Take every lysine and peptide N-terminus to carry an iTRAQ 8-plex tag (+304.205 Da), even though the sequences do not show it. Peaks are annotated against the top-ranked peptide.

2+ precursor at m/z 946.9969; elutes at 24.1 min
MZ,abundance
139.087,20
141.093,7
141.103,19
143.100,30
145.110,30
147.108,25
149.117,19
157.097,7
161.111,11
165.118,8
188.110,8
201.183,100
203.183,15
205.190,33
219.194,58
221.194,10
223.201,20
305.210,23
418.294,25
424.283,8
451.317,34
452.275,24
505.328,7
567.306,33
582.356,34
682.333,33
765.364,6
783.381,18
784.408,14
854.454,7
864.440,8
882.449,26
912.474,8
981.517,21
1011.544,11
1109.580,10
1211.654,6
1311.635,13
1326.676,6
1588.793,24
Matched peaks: 451.317 = y1+, 582.356 = y2+, 567.306 = b2+, 682.333 = b3+, 882.449 = b5+, 305.210 = whole tag, 981.517 = b6+, 783.381 = b4+, 784.408 = y4+, 1311.635 = b9+, 1011.544 = y6+, 1109.580 = b7+, 424.283 = a1+, 912.474 = y5+, 864.440 = b5-H2O+, 854.454 = a5+, 1211.654 = y8+, 765.364 = b4-H2O+, 1326.676 = y9+
Hits:
* FDDTVVQSDMK, probability 99%
Chemical formula: C68[13C]14H133N19[15N]2O27S
Theoretical neutral mass: 1891.9811 Da
Error: -1.0 ppm
Backbone bonds with an ion: 8 of 10
Protein's organism: Acanthochromis polyacanthus
Observed mass: 1891.979 Da

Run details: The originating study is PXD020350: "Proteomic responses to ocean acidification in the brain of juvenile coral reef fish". The sample originates from Acanthochromis polyacanthus. The study examines how elevated CO2 (short-term, long-term developmental and inter-generational exposure) affects the brain proteome of 5-week-old juvenile spiny damselfish whose parents were either behaviourally sensitive or tolerant to elevated CO2. Pools of three brains per treatment and parental phenotype were labelled with iTRAQ 8-plex, giving two experiments (two family lines) each mixing four CO2 treatments for two parental phenotypes. Conditions of this sample: material: whole brain; time: juvenile, 5 weeks old; extract: protein, tryptic peptides, SCX fractionated; mixed channels: control and elevated CO2 (short-term, long-term, inter-generational) for sensitive and tolerant parental phenotypes. The protease used was trypsin. Tandem mass spectra were obtained on Q Exactive HF.